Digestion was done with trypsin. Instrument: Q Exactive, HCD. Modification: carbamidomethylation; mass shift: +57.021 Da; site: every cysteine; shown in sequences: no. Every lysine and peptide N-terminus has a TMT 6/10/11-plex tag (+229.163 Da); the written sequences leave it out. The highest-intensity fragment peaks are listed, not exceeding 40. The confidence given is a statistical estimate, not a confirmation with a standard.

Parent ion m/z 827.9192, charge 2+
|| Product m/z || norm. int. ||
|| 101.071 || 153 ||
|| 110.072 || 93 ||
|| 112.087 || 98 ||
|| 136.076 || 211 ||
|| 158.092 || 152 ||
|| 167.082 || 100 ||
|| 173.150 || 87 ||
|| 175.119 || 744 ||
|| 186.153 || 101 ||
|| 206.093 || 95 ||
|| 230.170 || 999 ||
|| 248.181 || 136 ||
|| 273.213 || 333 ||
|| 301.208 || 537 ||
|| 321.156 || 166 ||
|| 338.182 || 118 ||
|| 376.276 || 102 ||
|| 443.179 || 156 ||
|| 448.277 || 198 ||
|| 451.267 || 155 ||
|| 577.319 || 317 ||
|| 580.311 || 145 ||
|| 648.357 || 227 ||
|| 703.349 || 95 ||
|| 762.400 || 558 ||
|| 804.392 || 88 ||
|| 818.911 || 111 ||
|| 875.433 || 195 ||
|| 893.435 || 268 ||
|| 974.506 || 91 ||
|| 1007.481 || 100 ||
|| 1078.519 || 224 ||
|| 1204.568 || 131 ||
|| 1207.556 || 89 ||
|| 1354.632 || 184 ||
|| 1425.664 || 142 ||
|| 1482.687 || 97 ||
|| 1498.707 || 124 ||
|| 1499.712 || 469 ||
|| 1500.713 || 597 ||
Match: AFEANPSEELYR
Chance of being right: 99%
Other contenders: none
Chemical formula: C71[13C]4H112N17[15N]O24
Calculated monoisotopic mass: 1653.8201 Da
Cleavages seen: 9 of 11
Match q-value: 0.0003
Neutral mass: 1653.824 Da
Order not shown by the fragments: P6-E8
Assignments: 112.087 (imm R-NH3) | 136.076 (imm Y) | 158.092 (y1-NH3) | 175.119 (y1) | 230.170 (whole tag) | 273.213 (a1) | 301.208 (b1) | 321.156 (y2-NH3) | 338.182 (y2) | 443.179 (int(PSEE)) | 448.277 (b2) | 451.267 (y3) | 577.319 (b3) | 580.311 (y4) | 648.357 (b4) | 762.400 (b5) | 818.911 (p-H2O++) | 875.433 (y7-H2O) | 893.435 (y7) | 1007.481 (y8) | 1078.519 (y9) | 1204.568 (b9) | 1207.556 (y10) | 1354.632 (y11)